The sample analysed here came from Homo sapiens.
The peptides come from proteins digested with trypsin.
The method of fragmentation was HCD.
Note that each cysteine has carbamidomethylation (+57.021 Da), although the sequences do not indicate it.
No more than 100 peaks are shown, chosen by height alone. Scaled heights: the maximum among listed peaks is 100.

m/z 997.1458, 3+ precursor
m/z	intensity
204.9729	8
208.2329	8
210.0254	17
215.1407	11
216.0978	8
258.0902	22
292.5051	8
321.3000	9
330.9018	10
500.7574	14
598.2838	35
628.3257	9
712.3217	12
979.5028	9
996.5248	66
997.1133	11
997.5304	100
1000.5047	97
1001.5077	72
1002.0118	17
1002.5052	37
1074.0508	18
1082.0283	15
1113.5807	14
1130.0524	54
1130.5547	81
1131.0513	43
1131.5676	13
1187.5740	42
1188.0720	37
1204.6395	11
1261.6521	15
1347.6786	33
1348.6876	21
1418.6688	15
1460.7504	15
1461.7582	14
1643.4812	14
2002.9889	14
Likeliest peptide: ATENTVNPCPDDTLISFLPLAHMFER via the M+1 peak
Posterior probability: 0.45
Could also be: ATENTVN(deam)PCPDDTLISFLPLAHMFER (prob. 0.10)
The 1 Da shift has two readings: isotope or deamidation.
Neutral mass: 2988.416 Da (M+1 peak)
Annotation for the leading candidate: int TL = 215.1407 | int NT = 216.0978 | int PC = 258.0902 | y8^2 = 500.7574 | b6-18 = 598.2838 | b7-18 = 712.3217 | y8 = 1000.5047 | y8 13C = 1001.5077 | y8 13C2 = 1002.5052 | y9 = 1113.5807 | y19^2 = 1130.0524 | y19^2 13C = 1130.5547 | y19^2 13C2 = 1131.0513 | y11 = 1347.6786 | y11 13C = 1348.6876 | y12 = 1460.7504 | y12 13C = 1461.7582